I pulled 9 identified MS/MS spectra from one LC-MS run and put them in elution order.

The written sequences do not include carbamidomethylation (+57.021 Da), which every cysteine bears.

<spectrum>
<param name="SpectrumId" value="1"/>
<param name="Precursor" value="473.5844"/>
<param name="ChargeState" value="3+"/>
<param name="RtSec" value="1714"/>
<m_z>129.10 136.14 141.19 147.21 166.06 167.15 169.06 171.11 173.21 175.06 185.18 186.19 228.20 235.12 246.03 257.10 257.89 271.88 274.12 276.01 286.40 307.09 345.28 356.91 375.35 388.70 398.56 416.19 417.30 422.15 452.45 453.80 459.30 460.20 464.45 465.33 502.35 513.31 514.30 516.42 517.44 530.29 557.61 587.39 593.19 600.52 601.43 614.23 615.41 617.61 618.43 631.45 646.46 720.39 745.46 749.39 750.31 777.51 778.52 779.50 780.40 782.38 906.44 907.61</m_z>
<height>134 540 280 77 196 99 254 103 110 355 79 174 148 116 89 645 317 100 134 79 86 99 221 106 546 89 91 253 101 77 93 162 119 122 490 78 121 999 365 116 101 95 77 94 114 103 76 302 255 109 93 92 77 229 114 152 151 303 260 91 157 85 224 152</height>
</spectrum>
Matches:
* SLREAGYEPAAVR (0.99)
Molecular formula: C61H99N19O20
Calculated mass: 1417.7314 Da
Matched intensity: 41%
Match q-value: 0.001
Fragment ions: imm. Y 136.14, a2 or y3(2+) 173.21, y1 175.06, y5(2+) or y2-NH3 257.10, y2 274.12, y3 345.28, y4 416.19, b8(2+) 453.80, b9(2+) 502.35, y5 513.31, y5 iso1 514.30, b6 614.23, b7 777.51, b8 906.44, b8 iso1 907.61

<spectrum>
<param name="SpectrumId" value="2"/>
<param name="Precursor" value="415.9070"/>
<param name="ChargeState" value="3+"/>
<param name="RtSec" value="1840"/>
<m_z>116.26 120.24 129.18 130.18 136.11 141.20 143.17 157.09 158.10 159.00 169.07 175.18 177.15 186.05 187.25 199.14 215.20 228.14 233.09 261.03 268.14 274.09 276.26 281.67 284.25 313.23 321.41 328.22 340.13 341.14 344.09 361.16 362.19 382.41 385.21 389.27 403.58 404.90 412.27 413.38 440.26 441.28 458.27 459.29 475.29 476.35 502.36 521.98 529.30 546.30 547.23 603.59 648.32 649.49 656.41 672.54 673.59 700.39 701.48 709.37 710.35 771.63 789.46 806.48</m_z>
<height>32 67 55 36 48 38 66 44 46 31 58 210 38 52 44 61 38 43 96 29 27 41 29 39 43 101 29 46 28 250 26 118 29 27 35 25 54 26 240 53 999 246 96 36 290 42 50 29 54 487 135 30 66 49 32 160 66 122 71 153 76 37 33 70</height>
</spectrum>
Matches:
* RAIVPYANSVR (0.99)
Molecular formula: C55H92N18O15
Calculated mass: 1244.6990 Da
Matched intensity: 68%
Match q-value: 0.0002
Fragment ions: imm. Y 136.11, y1-H2O 157.09, y1-NH3 158.10, y1 175.18, b2 228.14, a3 313.23, b3 341.14, y3 361.16, y3 iso1 362.19, a4 412.27, b4 440.26, b4 iso1 441.28, y4-NH3 458.27, y4-NH3 iso1 459.29, y4 475.29, y4 iso1 476.35, y5 546.30, y5 iso1 547.23, b6 700.39, b6 iso1 701.48, y6 709.37, y6 iso1 710.35, y7 806.48

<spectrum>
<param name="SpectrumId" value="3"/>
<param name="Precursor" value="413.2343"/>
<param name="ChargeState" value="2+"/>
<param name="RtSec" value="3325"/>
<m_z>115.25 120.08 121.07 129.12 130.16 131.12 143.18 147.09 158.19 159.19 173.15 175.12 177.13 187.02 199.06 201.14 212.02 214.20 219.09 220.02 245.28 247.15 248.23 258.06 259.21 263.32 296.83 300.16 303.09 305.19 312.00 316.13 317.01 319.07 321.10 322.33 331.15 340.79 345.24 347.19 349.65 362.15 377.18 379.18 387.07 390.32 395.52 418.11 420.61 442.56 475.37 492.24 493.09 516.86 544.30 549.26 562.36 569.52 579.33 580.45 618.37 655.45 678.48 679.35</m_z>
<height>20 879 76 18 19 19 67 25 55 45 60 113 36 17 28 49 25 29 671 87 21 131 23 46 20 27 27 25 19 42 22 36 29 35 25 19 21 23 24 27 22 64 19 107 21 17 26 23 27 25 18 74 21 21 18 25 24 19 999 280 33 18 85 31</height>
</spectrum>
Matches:
* FVSLGFR (0.99)
Molecular formula: C40H60N10O9
Calculated mass: 824.4545 Da
Matched intensity: 53%
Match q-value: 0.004
Fragment ions: y1 175.12, a2 219.09, b2 247.15, y2-NH3 305.19, b3-H2O 316.13, y3-NH3 362.15, y3 379.18, y4 492.24, y4 iso1 493.09, y5 579.33, y5 iso1 580.45, y6 678.48, y6 iso1 679.35

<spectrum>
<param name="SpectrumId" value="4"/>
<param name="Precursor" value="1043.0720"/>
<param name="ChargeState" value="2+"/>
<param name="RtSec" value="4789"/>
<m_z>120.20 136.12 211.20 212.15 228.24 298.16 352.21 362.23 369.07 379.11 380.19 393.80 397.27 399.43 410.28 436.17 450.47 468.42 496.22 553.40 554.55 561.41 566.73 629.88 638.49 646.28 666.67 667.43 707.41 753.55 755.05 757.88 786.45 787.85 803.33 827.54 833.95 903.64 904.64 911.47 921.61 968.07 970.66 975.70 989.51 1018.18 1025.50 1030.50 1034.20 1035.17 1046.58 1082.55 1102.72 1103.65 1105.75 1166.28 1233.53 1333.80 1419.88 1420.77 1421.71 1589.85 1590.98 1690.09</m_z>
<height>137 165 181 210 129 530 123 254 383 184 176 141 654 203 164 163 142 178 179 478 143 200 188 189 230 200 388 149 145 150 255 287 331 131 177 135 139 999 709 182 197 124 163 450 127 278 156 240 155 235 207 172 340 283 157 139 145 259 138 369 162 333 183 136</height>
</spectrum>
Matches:
* SPLVVGISTEGAAPVFGQTVR (0.90)
Molecular formula: C93H153N25O29
Calculated mass: 2084.1266 Da
Matched intensity: 45%
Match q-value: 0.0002
Fragment ions: imm. F 120.20, b3 298.16, b4-H2O 379.11, b4 397.27, a5 468.42, b5 496.22, b6 553.40, b6 iso1 554.55, a7 638.49, b7 666.67, y6 707.41, b8 753.55, y16-H2O(2+) 786.45, y8 903.64, y8 iso1 904.64, p-H2O(2+) 1034.20, y11 1102.72, y11 iso1 1103.65, y14 1419.88, y16 1589.85, y16 iso1 1590.98

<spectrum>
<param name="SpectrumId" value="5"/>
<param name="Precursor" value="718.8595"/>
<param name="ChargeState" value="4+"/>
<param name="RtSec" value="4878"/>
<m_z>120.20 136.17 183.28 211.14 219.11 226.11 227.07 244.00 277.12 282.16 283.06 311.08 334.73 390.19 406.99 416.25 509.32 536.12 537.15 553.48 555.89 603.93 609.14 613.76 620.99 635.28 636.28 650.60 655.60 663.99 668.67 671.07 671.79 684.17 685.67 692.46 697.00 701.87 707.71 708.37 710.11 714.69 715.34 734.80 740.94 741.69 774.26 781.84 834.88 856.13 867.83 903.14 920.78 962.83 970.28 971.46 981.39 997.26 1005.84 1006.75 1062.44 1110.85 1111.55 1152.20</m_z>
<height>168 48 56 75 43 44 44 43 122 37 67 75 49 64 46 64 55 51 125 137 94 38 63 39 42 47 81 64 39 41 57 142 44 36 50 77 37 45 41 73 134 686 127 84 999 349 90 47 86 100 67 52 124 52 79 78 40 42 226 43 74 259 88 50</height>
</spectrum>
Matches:
* QDYFVPLAVEEGREDETLLDHAVAR (0.99)
Molecular formula: C126H194N34O43
Calculated mass: 2871.4039 Da
Matched intensity: 54%
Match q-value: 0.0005
Fragment ions: imm. F 120.20, imm. Y 136.17, b2-H2O 226.11, b2 244.00, y5(2+) 277.12, y6(2+) 334.73, b3-NH3 390.19, y4 416.25, b4-NH3 537.15, y5 553.48, b5-H2O 635.28, b5-NH3 636.28, y18(3+) 671.07, p-H2O(4+) 714.69, y20(3+) 740.94, y15(2+) 856.13, y16(2+) 920.78, y18(2+) 1005.84, y20(2+) 1110.85

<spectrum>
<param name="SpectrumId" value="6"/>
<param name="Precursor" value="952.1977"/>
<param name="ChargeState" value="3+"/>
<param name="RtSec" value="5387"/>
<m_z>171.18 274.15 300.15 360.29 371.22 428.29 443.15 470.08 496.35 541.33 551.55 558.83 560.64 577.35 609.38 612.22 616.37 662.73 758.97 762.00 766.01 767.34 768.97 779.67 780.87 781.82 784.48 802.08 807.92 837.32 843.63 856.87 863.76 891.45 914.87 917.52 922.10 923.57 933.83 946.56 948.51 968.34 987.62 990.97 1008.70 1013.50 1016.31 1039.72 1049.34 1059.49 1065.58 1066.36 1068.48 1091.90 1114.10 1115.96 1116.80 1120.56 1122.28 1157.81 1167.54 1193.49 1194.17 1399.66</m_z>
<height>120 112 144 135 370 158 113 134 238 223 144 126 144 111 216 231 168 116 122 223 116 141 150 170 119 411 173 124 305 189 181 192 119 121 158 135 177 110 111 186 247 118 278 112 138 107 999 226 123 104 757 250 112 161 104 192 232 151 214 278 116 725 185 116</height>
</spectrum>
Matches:
* LADAVAALVGAGGLDPDRLHQEAVLIAAK (0.90)
Molecular formula: C126H212N36O39
Calculated mass: 2853.5712 Da
Matched intensity: 36%
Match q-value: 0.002
Fragment ions: b3 300.15, b4 371.22, b5 470.08, b6 541.33, b7 612.22, y17(2+) 923.57, p-H2O(3+) 946.56, y19(2+) 987.62, y20(2+) 1016.31, y21(2+) 1065.58, y22(2+) 1122.28, y23(2+) 1157.81, y24(2+) 1193.49

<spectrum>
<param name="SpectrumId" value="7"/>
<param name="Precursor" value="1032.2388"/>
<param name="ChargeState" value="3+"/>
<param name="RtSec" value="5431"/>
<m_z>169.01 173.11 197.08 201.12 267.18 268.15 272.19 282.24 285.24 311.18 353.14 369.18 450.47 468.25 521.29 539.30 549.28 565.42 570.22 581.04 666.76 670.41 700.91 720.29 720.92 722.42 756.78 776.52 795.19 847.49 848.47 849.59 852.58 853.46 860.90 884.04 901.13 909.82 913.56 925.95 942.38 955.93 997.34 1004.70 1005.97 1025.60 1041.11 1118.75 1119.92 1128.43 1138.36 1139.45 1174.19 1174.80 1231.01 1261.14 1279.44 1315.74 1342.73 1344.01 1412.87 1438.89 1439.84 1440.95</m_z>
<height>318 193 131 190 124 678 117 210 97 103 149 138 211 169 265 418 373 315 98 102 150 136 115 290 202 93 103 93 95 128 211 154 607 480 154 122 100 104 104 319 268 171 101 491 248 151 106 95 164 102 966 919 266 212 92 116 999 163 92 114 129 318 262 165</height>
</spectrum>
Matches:
* SLAPVAPLAPVAPLACKPPPGTAAPFLPMSR (0.90)
Molecular formula: C143H232N36O36S2
Calculated mass: 3093.6871 Da
Matched intensity: 31%
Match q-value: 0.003
Fragment ions: a2 173.11, y3(2+) 197.08, b2 201.12, b3 272.19, b4 369.18, b5 468.25, b6-H2O 521.29, b6 539.30, y19(3+) 670.41, y7 847.49, y27(3+) 909.82, b19(2+) 925.95, y18(2+) 955.93, y19(2+) 1004.70, y22(2+) 1138.36, b28-H2O(2+) 1342.73, y14 1438.89, y14 iso1 1439.84

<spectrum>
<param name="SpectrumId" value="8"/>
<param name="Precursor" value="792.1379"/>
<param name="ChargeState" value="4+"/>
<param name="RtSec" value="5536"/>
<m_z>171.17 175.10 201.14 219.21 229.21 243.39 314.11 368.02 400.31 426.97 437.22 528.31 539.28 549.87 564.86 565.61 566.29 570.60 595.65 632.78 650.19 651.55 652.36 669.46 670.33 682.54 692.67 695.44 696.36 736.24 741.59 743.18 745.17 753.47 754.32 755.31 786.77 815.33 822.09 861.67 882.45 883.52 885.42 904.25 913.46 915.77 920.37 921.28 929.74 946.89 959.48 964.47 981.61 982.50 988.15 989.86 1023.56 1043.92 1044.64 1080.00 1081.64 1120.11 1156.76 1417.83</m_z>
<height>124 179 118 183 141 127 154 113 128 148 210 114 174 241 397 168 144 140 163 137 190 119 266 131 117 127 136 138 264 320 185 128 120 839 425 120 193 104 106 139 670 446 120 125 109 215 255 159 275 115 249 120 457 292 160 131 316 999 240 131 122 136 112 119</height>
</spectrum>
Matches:
* VGNEGVITVEEAKTAETELDVVEGMQFDR (0.90)
Molecular formula: C134H217N35O51S
Calculated mass: 3164.5183 Da
Matched intensity: 47%
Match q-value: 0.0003
Fragment ions: y1 175.10, y3(2+) 219.21, b4 400.31, y3 437.22, a6 528.31, b6-NH3 539.28, b7-NH3 652.36, b7 669.46, y5 696.36, y6 753.47, y6 iso1 754.32, y7 882.45, y7 iso1 883.52, y16(2+) or b18-H2O(2+) 920.37, b18(2+) 929.74, y8-NH3 964.47, y8 981.61, y8 iso1 982.50, b20(2+) 1043.92

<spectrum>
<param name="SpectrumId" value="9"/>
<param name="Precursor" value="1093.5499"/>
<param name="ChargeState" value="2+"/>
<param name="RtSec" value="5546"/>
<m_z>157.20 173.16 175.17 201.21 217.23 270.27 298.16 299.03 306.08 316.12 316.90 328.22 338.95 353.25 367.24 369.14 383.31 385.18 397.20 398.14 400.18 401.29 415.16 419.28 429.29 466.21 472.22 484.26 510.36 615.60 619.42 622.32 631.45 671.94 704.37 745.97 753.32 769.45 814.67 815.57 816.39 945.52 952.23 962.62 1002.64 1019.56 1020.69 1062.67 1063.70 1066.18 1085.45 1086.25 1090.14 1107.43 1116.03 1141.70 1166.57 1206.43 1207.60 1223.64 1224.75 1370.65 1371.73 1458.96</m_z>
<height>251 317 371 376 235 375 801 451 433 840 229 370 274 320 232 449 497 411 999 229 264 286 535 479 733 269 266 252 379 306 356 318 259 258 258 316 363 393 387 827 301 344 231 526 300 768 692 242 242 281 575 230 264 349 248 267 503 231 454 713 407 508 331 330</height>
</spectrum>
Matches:
* VDTVLSNSFGFGGTNASLLMR (0.99)
Molecular formula: C95H152N26O31S
Calculated mass: 2185.0838 Da
Matched intensity: 40%
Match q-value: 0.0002
Fragment ions: y1-H2O 157.20, y1 175.17, b3-H2O 298.16, y2 306.08, b3 316.12, b4-H2O 397.20, b4-H2O iso1 398.14, y3-H2O 401.29, b4 415.16, y3 419.28, y10(2+) or b5-H2O 510.36, y5 619.42, b9-H2O 945.52, y9 962.62, y10 1019.56, y11 1166.57, y12 1223.64, y12 iso1 1224.75, y13 1370.65, y13 iso1 1371.73

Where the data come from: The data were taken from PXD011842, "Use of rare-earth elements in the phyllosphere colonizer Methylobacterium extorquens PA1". Sample source (organism): Methylorubrum extorquens PA1. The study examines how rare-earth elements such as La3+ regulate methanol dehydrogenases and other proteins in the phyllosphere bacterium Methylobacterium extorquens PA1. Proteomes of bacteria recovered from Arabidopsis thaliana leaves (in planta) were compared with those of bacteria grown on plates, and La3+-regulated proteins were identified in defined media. Recorded for this sample: strain: PA1; material: bacterial cells. The protease used was trypsin. How were the spectra acquired? On Orbitrap Fusion, using HCD. Fragments were measured at unit resolution, so match them within 0.5 m/z.